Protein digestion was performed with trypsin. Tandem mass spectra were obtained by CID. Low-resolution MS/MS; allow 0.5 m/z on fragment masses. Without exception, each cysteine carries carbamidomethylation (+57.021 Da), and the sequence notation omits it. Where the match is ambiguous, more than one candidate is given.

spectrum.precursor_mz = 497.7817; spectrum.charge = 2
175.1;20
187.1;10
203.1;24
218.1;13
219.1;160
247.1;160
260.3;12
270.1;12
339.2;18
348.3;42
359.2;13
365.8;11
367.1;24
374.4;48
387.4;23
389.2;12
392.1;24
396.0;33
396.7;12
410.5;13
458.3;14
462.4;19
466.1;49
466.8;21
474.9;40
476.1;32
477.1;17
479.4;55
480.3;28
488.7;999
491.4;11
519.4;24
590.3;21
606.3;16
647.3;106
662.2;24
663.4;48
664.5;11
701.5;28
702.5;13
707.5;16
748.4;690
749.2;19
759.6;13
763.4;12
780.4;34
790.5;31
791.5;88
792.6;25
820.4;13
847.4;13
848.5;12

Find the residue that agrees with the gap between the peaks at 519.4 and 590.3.
Gap of 70.9 observed, consistent with residue mass 71.0 for alanine (A).

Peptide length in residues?
The peptide has 10 residues.

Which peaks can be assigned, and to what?
519.4 = y5 | 590.3 = y6 | 647.3 = y7 | 748.4 = y8 | 247.1 = b2 | 348.3 = b3 | 476.1 = b5 | 219.1 = a2 | 488.7 = p-H2O^2

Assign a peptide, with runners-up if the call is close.
FVTGASTIAK (99%)

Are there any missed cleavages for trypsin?
Count: 0.

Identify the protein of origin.
Uncharacterized beta-barrel protein YwiB (ywiB, O07624), residues 77 to 86.